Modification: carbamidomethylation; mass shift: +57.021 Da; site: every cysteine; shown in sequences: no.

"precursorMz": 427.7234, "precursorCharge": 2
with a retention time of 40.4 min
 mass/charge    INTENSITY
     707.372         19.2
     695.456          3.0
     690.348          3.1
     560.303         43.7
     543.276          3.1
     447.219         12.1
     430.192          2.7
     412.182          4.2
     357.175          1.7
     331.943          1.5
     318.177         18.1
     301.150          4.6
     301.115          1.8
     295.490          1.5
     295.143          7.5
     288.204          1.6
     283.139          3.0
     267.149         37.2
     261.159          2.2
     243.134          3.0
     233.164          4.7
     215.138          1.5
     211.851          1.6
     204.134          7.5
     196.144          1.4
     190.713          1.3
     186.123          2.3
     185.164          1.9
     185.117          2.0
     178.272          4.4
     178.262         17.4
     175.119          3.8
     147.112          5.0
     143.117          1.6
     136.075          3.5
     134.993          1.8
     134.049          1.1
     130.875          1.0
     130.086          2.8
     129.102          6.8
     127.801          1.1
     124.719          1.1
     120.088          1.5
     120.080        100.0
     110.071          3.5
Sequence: FFLENGK
Confidence: near certain, 99%
Modifications: none
Theoretical neutral mass: 853.4334 Da
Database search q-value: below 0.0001
Protein: Synaptic vesicle glycoprotein 2A (SV2A, A0A096NYL0)
Precursor neutral mass: 853.432 Da
Fragment matches: 120.080 (F immonium); 129.102 (y1-H2O); 130.086 (y1-NH3); 147.112 (y1); 186.123 (y2-H2O); 204.134 (y2); 215.138 (int. LE-CO); 233.164 (int. FL-CO); 243.134 (int. LE); 261.159 (int. FL); 267.149 (a2); 295.143 (b2); 301.115 (int. ENG); 301.150 (y3-NH3); 318.177 (y3); 357.175 (int. LEN); 430.192 (y4-NH3); 447.219 (y4); 543.276 (y5-NH3); 560.303 (y5); 690.348 (y6-NH3); 707.372 (y6)

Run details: Digestion protease: trypsin. MS instrument: Orbitrap Fusion Lumos | fragmentation: HCD.